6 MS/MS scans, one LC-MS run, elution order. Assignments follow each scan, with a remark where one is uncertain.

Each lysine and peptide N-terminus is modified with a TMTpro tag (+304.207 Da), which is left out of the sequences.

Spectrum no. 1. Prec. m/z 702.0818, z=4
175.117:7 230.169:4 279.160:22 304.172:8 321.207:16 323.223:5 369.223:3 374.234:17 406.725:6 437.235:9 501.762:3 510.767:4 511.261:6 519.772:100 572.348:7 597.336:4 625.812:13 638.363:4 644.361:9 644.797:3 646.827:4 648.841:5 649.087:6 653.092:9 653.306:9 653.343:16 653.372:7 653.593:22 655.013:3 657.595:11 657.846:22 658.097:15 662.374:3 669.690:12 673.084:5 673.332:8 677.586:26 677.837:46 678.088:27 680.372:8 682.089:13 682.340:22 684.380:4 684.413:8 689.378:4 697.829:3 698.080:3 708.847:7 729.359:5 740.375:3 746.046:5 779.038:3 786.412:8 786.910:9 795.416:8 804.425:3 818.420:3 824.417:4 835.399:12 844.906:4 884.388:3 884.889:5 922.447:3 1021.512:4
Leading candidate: S[Phospho]PITTNHRPS[Phospho]PDPEQQRPQR
Certainty: 90%
Close rivals: none
Chemical formula: C105[13C]7H184N36[15N]2O42P2; Observed mass: 2804.298 Da; Residues the ladder does not order: S1-I3, T4-S10, P11-D12, P13-E14, Q16-Q19
Ion assignments:
175.117 7 y1
230.169 4 none
279.160 22 none
304.172 8 none
321.207 16 none
323.223 5 none
369.223 3 none
374.234 17 none
406.725 6 y6^2+
437.235 9 none
501.762 3 none
510.767 4 y8-H2O^2+
511.261 6 y8-NH3^2+
519.772 100 y8^2+
572.348 7 none
597.336 4 b8-H3PO4^2+
625.812 13 y10^2+
638.363 4 none
644.361 9 none
644.797 3 none
646.827 4 none
648.841 5 none
649.087 6 none
653.092 9 none
653.306 9 none
653.343 16 none
653.372 7 none
653.593 22 none
655.013 3 none
657.595 11 none
657.846 22 none
658.097 15 none
662.374 3 none
669.690 12 none
673.084 5 none
673.332 8 none
677.586 26 precursor-H3PO4^4+
677.837 46 precursor-H3PO4^4+ iso1
678.088 27 precursor-H3PO4^4+ iso2
680.372 8 none
682.089 13 none
682.340 22 b3
684.380 4 y5
684.413 8 none
689.378 4 none
697.829 3 precursor-NH3^4+
698.080 3 precursor-NH3^4+ iso1
708.847 7 y12-H3PO4^2+
729.359 5 b10-H3PO4^2+
740.375 3 none
746.046 5 none
779.038 3 none
786.412 8 none
786.910 9 none
795.416 8 y6-NH3
804.425 3 none
818.420 3 none
824.417 4 none
835.399 12 b12-H3PO4^2+
844.906 4 none
884.388 3 b12^2+
884.889 5 b12^2+ iso1
922.447 3 none
1021.512 4 y8-NH3

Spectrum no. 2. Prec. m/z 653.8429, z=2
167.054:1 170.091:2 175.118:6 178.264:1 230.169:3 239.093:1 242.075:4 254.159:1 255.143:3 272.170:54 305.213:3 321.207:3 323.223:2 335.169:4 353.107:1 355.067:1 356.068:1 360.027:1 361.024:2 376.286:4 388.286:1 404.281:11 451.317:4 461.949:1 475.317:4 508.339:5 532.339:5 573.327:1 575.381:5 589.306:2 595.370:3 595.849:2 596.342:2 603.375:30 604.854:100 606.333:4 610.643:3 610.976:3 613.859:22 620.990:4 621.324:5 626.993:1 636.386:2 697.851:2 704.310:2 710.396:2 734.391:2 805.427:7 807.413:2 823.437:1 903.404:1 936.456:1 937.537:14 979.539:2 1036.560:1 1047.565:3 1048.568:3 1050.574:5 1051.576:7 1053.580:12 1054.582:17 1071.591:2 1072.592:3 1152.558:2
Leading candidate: VAGAPPGT[Phospho]PR
Certainty: 99%
Close rivals: none
Chemical formula: C48[13C]7H93N14[15N]2O18P; Observed mass: 1305.671 Da; Residues the ladder does not order: P5-T8
Ion assignments:
167.054 1 none
170.091 2 none
175.118 6 y1
178.264 1 none
230.169 3 none
239.093 1 none
242.075 4 none
254.159 1 y2-H2O
255.143 3 y2-NH3
272.170 54 y2
305.213 3 cleaved tag
321.207 3 none
323.223 2 none
335.169 4 none
353.107 1 none
355.067 1 none
356.068 1 none
360.027 1 none
361.024 2 none
376.286 4 a1
388.286 1 none
404.281 11 b1
451.317 4 none
461.949 1 none
475.317 4 b2
508.339 5 none
532.339 5 b3
573.327 1 none
575.381 5 a4
589.306 2 none
595.370 3 none
595.849 2 none
596.342 2 none
603.375 30 b4
604.854 100 precursor-H3PO4^2+
606.333 4 y6-H3PO4
610.643 3 none
610.976 3 none
613.859 22 none
620.990 4 none
621.324 5 none
626.993 1 none
636.386 2 none
697.851 2 none
704.310 2 y6
710.396 2 none
734.391 2 y8-H3PO4
805.427 7 y9-H3PO4
807.413 2 none
823.437 1 none
903.404 1 y9
936.456 1 none
937.537 14 b8-H3PO4
979.539 2 none
1036.560 1 none
1047.565 3 none
1048.568 3 none
1050.574 5 none
1051.576 7 none
1053.580 12 none
1054.582 17 none
1071.591 2 none
1072.592 3 none
1152.558 2 none

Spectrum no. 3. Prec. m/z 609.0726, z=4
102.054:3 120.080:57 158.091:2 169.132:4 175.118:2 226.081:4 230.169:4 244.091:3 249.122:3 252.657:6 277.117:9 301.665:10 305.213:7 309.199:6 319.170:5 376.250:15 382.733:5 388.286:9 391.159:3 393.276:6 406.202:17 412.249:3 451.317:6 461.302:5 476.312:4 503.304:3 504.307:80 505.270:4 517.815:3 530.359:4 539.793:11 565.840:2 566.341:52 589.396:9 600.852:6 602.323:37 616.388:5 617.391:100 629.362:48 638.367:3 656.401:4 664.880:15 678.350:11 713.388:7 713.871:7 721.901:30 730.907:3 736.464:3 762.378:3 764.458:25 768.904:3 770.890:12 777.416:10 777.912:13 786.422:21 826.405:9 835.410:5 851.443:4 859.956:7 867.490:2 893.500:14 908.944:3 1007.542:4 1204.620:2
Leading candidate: AQLFENAGS[Phospho]PKPVSSGR
Certainty: 99%
Close rivals: none
Chemical formula: C91[13C]14H172N25[15N]4O34P; Observed mass: 2432.261 Da; Residues the ladder does not order: G8-S9, S15-G16
Ion assignments:
102.054 3 imm E
120.080 57 imm F
158.091 2 y1-NH3
169.132 4 none
175.118 2 y1
226.081 4 internal EN-H2O
230.169 4 none
244.091 3 internal EN
249.122 3 internal FE-CO
252.657 6 none
277.117 9 internal FE
301.665 10 y6^2+
305.213 7 cleaved tag
309.199 6 none
319.170 5 y3
376.250 15 b1
382.733 5 none
388.286 9 none
391.159 3 internal FEN
393.276 6 none
406.202 17 y4
412.249 3 none
451.317 6 none
461.302 5 none
476.312 4 a2
503.304 3 none
504.307 80 b2
505.270 4 y5
517.815 3 y7^2+
530.359 4 internal PK
539.793 11 none
565.840 2 none
566.341 52 y8^2+
589.396 9 a3
600.852 6 y9-H3PO4^2+
602.323 37 y6
616.388 5 none
617.391 100 b3
629.362 48 y10-H3PO4^2+
638.367 3 none
656.401 4 none
664.880 15 y11-H3PO4^2+
678.350 11 y10^2+
713.388 7 none
713.871 7 y11^2+
721.901 30 y12-H3PO4^2+
730.907 3 none
736.464 3 a4
762.378 3 y12-NH3^2+
764.458 25 b4
768.904 3 none
770.890 12 y12^2+
777.416 10 none
777.912 13 none
786.422 21 y13-H3PO4^2+
826.405 9 y13-H2O^2+
835.410 5 y13^2+
851.443 4 none
859.956 7 y14-H3PO4^2+
867.490 2 b11-H3PO4^2+
893.500 14 b5
908.944 3 y14^2+
1007.542 4 b6
1204.620 2 b9-H3PO4

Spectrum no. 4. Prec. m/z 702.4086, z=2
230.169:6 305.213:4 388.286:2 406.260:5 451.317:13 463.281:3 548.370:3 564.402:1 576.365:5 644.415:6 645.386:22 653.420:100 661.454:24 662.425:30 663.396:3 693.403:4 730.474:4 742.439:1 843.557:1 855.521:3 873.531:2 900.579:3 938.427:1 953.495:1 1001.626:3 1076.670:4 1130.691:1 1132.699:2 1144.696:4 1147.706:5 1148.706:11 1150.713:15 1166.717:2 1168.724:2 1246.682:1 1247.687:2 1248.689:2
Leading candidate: TGLS[Phospho]PLK
Certainty: 50%
Close rivals: TGLS[Phospho]PIK (confidence 50%)
Observed mass: 1402.803 Da
Ion assignments (first sequence):
230.169 6 none
305.213 4 cleaved tag
388.286 2 none
406.260 5 b1
451.317 13 y1
463.281 3 b2
548.370 3 a3
564.402 1 y2
576.365 5 b3
644.415 6 none
645.386 22 b4-H3PO4
653.420 100 precursor-H3PO4^2+
661.454 24 y3
662.425 30 none
663.396 3 none
693.403 4 precursor-H2O^2+
730.474 4 y4-H3PO4
742.439 1 b5-H3PO4
843.557 1 y5-H3PO4
855.521 3 b6-H3PO4
873.531 2 none
900.579 3 y6-H3PO4
938.427 1 none
953.495 1 b6
1001.626 3 none
1076.670 4 none
1130.691 1 none
1132.699 2 none
1144.696 4 none
1147.706 5 none
1148.706 11 none
1150.713 15 none
1166.717 2 none
1168.724 2 none
1246.682 1 none
1247.687 2 none
1248.689 2 none

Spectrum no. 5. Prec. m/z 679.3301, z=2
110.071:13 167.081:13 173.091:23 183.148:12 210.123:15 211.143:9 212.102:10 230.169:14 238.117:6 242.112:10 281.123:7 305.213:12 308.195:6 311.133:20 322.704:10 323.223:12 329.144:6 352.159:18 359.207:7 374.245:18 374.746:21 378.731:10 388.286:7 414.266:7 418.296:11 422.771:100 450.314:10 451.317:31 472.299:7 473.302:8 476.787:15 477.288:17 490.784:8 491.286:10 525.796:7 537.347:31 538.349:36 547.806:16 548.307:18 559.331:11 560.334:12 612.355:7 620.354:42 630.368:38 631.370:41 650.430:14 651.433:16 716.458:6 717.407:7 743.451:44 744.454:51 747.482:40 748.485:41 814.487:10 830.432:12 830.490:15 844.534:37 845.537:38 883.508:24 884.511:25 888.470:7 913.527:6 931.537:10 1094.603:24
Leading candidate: ISDPLTSS[Phospho]PG
Certainty: 70%
Close rivals: ISDPLTS[Phospho]SPG (confidence 10%)
Observed mass: 1356.646 Da
Ion assignments (first sequence):
110.071 13 none
167.081 13 none
173.091 23 y2
183.148 12 none
210.123 15 none
211.143 9 none
212.102 10 none
230.169 14 none
238.117 6 none
242.112 10 y3-H3PO4
281.123 7 none
305.213 12 cleaved tag
308.195 6 none
311.133 20 none
322.704 10 none
323.223 12 none
329.144 6 y4-H3PO4
352.159 18 none
359.207 7 none
374.245 18 none
374.746 21 none
378.731 10 none
388.286 7 none
414.266 7 none
418.296 11 b1
422.771 100 none
450.314 10 none
451.317 31 none
472.299 7 none
473.302 8 none
476.787 15 none
477.288 17 none
490.784 8 none
491.286 10 none
525.796 7 none
537.347 31 none
538.349 36 none
547.806 16 none
548.307 18 none
559.331 11 none
560.334 12 none
612.355 7 none
620.354 42 b3
630.368 38 none
631.370 41 none
650.430 14 none
651.433 16 none
716.458 6 none
717.407 7 b4
743.451 44 none
744.454 51 none
747.482 40 none
748.485 41 none
814.487 10 none
830.432 12 none
830.490 15 b5
844.534 37 none
845.537 38 none
883.508 24 none
884.511 25 none
888.470 7 none
913.527 6 b6-H2O
931.537 10 b6
1094.603 24 none

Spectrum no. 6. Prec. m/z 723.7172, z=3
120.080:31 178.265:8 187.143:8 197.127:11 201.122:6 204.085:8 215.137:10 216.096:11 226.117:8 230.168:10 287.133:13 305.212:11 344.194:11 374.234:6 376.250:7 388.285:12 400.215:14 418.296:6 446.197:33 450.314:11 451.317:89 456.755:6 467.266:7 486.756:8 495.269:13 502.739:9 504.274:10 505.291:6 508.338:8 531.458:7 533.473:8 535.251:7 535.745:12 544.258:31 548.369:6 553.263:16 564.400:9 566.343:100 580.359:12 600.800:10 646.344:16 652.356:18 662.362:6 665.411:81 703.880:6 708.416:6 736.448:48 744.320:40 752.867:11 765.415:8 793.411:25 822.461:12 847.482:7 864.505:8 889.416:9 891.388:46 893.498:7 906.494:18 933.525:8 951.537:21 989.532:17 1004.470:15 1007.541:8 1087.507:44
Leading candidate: S[Phospho]TGNFLTLSQAVDK
Certainty: 85%
Close rivals: ST[Phospho]GNFLTLSQAVDK (confidence 10%)
Chemical formula: C80[13C]14H156N19[15N]4O32P; Observed mass: 2168.130 Da; Residues the ladder does not order: S1-N4, T7-L8
Ion assignments (first sequence):
120.080 31 imm F
178.265 8 none
187.143 8 internal LT-CO
197.127 11 internal LT-H2O
201.122 6 internal LS
204.085 8 none
215.137 10 internal LT
216.096 11 internal SQ
226.117 8 none
230.168 10 none
287.133 13 internal SQA
305.212 11 cleaved tag
344.194 11 none
374.234 6 none
376.250 7 none
388.285 12 none
400.215 14 internal LSQA
418.296 6 none
446.197 33 none
450.314 11 none
451.317 89 y1
456.755 6 none
467.266 7 y6-H2O^2+
486.756 8 none
495.269 13 none
502.739 9 none
504.274 10 none
505.291 6 none
508.338 8 none
531.458 7 none
533.473 8 none
535.251 7 none
535.745 12 none
544.258 31 none
548.369 6 none
553.263 16 none
564.400 9 none
566.343 100 y2
580.359 12 none
600.800 10 none
646.344 16 b4-H3PO4
652.356 18 none
662.362 6 none
665.411 81 y3
703.880 6 none
708.416 6 none
736.448 48 y4
744.320 40 b4
752.867 11 none
765.415 8 none
793.411 25 b5-H3PO4
822.461 12 none
847.482 7 y5-NH3
864.505 8 y5
889.416 9 none
891.388 46 b5
893.498 7 none
906.494 18 b6-H3PO4
933.525 8 y6-H2O
951.537 21 y6
989.532 17 none
1004.470 15 b6
1007.541 8 b7-H3PO4
1087.507 44 b7-H2O

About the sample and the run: Phosphoproteomics runs (pSer/pThr/pTyr) of TMT-labelled multiplexed samples, acquired in several TMT batches, each fractionated before LC-MS. Sample conditions: fraction: 5. Digested with trypsin. Fragmentation mode: HCD.